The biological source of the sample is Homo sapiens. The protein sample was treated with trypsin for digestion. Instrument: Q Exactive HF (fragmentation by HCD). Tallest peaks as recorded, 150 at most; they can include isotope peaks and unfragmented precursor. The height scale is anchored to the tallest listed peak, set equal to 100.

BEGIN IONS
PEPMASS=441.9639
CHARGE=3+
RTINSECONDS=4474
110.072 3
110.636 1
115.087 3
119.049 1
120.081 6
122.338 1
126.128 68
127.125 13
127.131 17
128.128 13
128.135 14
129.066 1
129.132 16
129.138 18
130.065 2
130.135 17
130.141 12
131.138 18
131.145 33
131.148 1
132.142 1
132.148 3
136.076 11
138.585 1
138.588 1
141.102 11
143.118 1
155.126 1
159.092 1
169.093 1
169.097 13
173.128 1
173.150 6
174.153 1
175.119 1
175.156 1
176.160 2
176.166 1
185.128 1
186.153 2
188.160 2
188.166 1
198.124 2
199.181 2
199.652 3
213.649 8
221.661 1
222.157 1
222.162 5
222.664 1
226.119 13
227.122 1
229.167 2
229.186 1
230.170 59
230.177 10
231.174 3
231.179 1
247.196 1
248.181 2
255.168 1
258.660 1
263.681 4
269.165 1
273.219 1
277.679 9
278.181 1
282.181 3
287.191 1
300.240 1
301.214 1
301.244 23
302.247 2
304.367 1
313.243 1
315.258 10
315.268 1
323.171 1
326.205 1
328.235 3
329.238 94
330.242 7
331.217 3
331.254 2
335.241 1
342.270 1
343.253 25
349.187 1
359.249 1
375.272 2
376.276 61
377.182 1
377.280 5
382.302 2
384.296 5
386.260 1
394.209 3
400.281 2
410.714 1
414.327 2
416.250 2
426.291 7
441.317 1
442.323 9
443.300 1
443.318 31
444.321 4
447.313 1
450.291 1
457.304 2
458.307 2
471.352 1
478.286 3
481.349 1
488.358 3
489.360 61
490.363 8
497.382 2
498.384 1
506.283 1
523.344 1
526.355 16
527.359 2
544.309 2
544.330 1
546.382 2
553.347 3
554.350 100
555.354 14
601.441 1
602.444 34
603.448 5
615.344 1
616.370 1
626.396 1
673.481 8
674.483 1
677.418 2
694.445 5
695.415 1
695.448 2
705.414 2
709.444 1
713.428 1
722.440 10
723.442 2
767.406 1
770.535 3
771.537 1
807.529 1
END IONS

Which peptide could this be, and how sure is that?
[+229.1629]-VPQPAILK[+229.1629]
Conf.: high
Alternatives: none close

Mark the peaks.
554.350 is b3 | 329.238 is b1 | 126.128 is tag reporter | 376.276 is y1 | 489.360 is y2 | 230.170 is tag ion | 602.444 is y3 | 131.145 is tag reporter | 301.244 is a1 | 131.138 is tag reporter | 129.138 is tag reporter | 130.135 is tag reporter | 127.131 is tag reporter | 129.132 is tag reporter | 526.355 is a3 | 128.135 is tag reporter | 555.354 is b3 13C | 226.119 is internal PQ | 127.125 is tag reporter | 128.128 is tag reporter | 169.097 is internal PA | 130.141 is tag reporter | 141.102 is internal PA-CO | 722.440 is b5 | 673.481 is y4 | 490.363 is y2 13C | 426.291 is b2 | 330.242 is b1 13C | 377.280 is y1 13C | 694.445 is a5 | 603.448 is y3 13C | 394.209 is internal PQPA | 231.174 is tag ion 13C | 282.181 is internal PAI | 132.148 is tag reporter 13C | 770.535 is y5 | 723.442 is b5 13C | 705.414 is b5-NH3 | 527.359 is a3 13C | 198.124 is internal PQ-CO | 695.448 is a5 13C | 302.247 is a1 13C | 323.171 is internal PQP | 674.483 is y4 13C | 227.122 is internal PQ 13C | 132.142 is tag reporter 13C | 359.249 is y1-NH3 | 131.148 is tag reporter | 185.128 is internal AI | 771.537 is y5 13C | 471.352 is y2-H2O